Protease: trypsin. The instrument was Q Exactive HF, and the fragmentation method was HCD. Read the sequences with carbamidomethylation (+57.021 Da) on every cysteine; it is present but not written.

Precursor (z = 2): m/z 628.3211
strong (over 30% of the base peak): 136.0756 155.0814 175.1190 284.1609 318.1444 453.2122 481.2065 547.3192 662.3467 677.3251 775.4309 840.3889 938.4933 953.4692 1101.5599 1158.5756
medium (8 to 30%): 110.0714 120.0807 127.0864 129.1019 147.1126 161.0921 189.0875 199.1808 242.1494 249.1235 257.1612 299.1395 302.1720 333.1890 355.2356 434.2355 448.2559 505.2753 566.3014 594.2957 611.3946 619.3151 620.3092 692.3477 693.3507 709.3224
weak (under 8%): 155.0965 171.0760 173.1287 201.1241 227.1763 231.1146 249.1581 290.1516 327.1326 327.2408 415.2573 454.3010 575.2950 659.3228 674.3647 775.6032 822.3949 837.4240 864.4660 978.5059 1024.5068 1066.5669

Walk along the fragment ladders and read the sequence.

The neutral mass is 1254.628 Da for the 2+ precursor at m/z 628.3211.

Beginning at water plus a proton (19.018), read the y ions from the C-terminus:
y1 175.1190: +156.1012 = R
y3 333.1890: +158.0700 = a gap (could be A + S, or G + T, in either order)
y4 434.2355: +101.0465 = T
y5 547.3192: +113.0837 = L/I
y6 662.3467: +115.0275 = D
y7 775.4309: +113.0842 = L/I
y8 938.4933: +163.0624 = Y
y9 1101.5599: +163.0666 = Y
y10 1158.5756: +57.0157 = G
Remainder from the last y ion to MH+: 97.06 = P

b series (read from the N-terminus; start 1.007, a proton):
b2 155.0814: +154.0741 = a gap (could be G + P, in either order)
b3 318.1444: +163.0630 = Y
b4 481.2065: +163.0621 = Y
b5 594.2957: +113.0892 = L/I
b6 709.3224: +115.0267 = D
b7 822.3949: +113.0725 = L/I
b9 1024.5068: +202.1119 = maybe T + T
From the final b ion to the whole peptide (MH+ minus water): 213.12 = a gap (could be G + R, or N + V, in either order)

Joining the ladders at b 1024.5068 and y 333.1890: 101.05 = T
Joining the ladders at b 1024.5068 and y 175.1190: 57.02 = G

PGYYIDITTGR, calculated mass 1254.624 Da, is the peptide that was matched. The masses do not tell L from I, so that choice is not read from the ladders.

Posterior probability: 99%
Peak annotations:
127.0864 → a2
136.0756 → imm(Y)
155.0814 → b2
175.1190 → y1
290.1516 → a3
299.1395 → internal-YY-28
318.1444 → b3
327.1326 → internal-YY
333.1890 → y3
434.2355 → y4
453.2122 → a4
481.2065 → b4
547.3192 → y5
566.3014 → a5
594.2957 → b5
619.3151 → precursor-18^2
662.3467 → y6
709.3224 → b6
775.4309 → y7
822.3949 → b7
938.4933 → y8
1024.5068 → b9
1101.5599 → y9
1158.5756 → y10